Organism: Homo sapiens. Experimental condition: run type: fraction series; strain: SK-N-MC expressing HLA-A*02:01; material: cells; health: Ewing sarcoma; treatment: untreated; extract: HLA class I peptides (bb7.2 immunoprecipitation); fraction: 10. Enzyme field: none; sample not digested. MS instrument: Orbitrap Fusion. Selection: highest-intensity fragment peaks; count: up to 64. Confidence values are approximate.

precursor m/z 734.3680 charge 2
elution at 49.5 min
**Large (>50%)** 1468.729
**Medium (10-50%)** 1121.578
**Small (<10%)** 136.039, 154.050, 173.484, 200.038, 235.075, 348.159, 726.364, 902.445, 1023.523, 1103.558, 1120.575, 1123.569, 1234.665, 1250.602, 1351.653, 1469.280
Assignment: SM(+15.99)IPSQSRAFQTV (0.90)
Monoisotopic mass: 1466.7188 Da; Error: +1.8 ppm; Intensity explained: 13%; Source protein: CXADR-like membrane protein (CLMP, Q9H6B4); Residues: 361-373; Species: Homo sapiens; Precursor neutral mass: 1466.721 Da
Fragment matches:
b2	235.075
b3	348.159
y9	1023.523
y10-NH3	1103.558
y10	1120.575